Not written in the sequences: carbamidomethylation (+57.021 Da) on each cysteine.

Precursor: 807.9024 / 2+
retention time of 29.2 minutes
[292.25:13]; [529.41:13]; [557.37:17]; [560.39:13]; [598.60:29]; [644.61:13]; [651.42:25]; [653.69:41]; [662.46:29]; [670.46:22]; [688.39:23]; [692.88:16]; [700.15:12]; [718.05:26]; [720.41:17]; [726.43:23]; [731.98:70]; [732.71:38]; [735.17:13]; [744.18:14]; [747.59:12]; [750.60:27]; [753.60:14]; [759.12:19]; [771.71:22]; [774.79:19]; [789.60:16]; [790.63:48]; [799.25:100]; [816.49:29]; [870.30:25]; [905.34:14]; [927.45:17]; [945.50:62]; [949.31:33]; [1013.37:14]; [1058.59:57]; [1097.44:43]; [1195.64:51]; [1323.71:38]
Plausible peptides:
- YQQHLEQKEQQR [0.99]
Modifications: none
Error: -0.5 ppm
Intensity explained: 47%
Neutral mass: 1613.790 Da
Interpreted peaks:
799.25	prec-H2O++
945.50	y7
1058.59	y8
1195.64	y9
1323.71	y10
816.49	y6
662.46	y10++
598.60	y9++
726.43	y11++
688.39	y5
670.46	b5 or y5-H2O
927.45	b7
557.37	b4
292.25	b2
560.39	y4

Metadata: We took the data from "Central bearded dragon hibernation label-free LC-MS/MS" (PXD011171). Species of origin: Pogona vitticeps. The sample was digested using trypsin. MS/MS acquired on Orbitrap Fusion Lumos. Fragment m/z values are accurate only to about 0.5.